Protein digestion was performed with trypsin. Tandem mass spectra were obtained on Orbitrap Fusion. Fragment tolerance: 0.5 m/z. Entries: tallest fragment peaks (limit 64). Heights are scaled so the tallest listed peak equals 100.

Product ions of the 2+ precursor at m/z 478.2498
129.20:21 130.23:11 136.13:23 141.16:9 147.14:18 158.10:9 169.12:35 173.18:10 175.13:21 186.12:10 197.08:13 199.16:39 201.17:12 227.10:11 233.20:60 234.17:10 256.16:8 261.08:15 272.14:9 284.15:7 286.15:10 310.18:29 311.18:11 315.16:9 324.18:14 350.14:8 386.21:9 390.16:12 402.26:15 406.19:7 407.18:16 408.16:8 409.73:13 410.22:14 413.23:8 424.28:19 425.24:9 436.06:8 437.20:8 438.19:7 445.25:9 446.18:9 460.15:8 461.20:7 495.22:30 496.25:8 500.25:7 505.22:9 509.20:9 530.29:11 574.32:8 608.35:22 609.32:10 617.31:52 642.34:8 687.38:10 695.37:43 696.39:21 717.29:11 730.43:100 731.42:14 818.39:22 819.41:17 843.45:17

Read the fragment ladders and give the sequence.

From precursor m/z 478.2498 and charge 2+, the neutral mass comes to 954.485 Da.

With water plus a proton (19.018) as the starting point, the y ladder from the C-terminus reads:
y1 147.14: +128.12 = K/Q
y2 310.18: +163.04 = Y
y3 424.28: +114.10 = N
y4 495.22: +70.94 = A
y5 608.35: +113.13 = L/I
y6 695.37: +87.02 = S
The last y ion falls 260.12 short of MH+, which corresponds to possibly E + M, or F + L/I, or L/I + M(+15.99), or P + Y

Combined: {260.12}SLANY(K/Q). These steps give only the mass of each gap. L stands for leucine or isoleucine, which have the same mass.

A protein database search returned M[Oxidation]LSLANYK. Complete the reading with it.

260.12 Da is M[Oxidation]L, whose residues add up to 260.119.
Its calculated mass is 954.484 Da, and the precursor gives 954.485.

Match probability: 99%
Annotation:
147.14	y1
310.18	y2
424.28	y3
495.22	y4
608.35	y5
695.37	y6
261.08	b2
406.19	y3-H2O
407.18	y3-NH3
233.20	a2
136.13	imm. Y
496.25	y4 13C
609.32	y5 13C
696.39	y6 13C